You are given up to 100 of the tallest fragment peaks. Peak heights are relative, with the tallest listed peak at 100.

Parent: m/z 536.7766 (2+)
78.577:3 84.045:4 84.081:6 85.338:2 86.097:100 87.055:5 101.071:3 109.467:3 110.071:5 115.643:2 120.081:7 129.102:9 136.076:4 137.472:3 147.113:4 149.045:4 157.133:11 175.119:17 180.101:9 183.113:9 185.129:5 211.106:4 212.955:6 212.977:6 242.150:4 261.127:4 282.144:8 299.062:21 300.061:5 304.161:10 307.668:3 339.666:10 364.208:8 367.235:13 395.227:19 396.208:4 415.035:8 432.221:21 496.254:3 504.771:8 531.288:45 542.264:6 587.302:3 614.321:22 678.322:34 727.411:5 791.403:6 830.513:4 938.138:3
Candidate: [Gln->pyro-Glu]-QVALM[Oxidation]VQER (prob. 99%)
PTMs: cyclisation to pyroglutamate on the N-terminus and oxidation on M5
Formula: C45H77N13O15S
Calculated monoisotopic mass: 1071.5383 Da
Share of listed intensity explained: 73%
Protein's organism: Bos taurus
Matched peaks:
84.045  a1
86.097  L/I immonium
101.071  Q immonium
157.133  internal AL-CO
175.119  y1
183.113  a2
185.129  internal AL
211.106  b2
261.127  internal LM[Oxidation]
282.144  b3
304.161  y2
307.668  y5-CH4SO++
339.666  y5++
364.208  y6-CH4SO++
367.235  a4
395.227  b4
396.208  y6++
432.221  y3
531.288  y4
542.264  b5
614.321  y5-CH4SO
678.322  y5
727.411  y6-CH4SO
791.403  y6

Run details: The sample was sourced from Bos taurus. Experimental condition: strain: German Holstein; material: kidney cortex and medulla; medium: total mixed ration, 15% crude protein. Protease used: trypsin. Recorded on Q Exactive HF.